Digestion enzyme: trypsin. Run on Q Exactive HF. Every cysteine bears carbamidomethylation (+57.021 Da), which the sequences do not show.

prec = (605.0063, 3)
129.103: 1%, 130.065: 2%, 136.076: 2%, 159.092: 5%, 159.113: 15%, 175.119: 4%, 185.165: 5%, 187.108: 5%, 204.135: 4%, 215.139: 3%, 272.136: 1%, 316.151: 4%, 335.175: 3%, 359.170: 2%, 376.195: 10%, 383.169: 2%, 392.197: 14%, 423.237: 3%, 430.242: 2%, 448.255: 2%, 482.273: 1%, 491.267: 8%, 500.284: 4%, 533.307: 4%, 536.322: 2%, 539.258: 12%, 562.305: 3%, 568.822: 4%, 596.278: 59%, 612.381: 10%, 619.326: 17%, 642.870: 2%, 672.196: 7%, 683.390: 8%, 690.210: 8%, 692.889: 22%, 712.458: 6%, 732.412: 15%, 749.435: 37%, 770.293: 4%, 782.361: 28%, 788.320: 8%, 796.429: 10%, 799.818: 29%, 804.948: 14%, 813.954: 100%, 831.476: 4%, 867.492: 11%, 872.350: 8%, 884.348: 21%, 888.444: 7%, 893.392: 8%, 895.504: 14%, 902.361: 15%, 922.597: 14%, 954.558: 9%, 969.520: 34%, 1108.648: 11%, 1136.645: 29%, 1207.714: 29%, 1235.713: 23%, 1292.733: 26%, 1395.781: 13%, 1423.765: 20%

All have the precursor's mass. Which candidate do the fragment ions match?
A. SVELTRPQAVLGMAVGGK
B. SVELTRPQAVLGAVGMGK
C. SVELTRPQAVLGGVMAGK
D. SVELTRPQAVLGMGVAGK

Final answer: B, SVELTRPQAVLGAVGMGK. Matched b and y ion counts: 10 for A, 13 for B, 10 for C and 10 for D.

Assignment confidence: 0.99
Assignments:
813.954  y16^2+
749.435  y15^2+
692.889  y14^2+
619.326  y7
732.412  y8
159.113  a2
804.948  y16-H2O^2+
392.197  y4
796.429  b16-H2O^2+
491.267  y5
187.108  b2
831.476  y9
204.135  y2
316.151  b3
500.284  internal ELTR
335.175  y3
562.305  y6
129.103  y1-H2O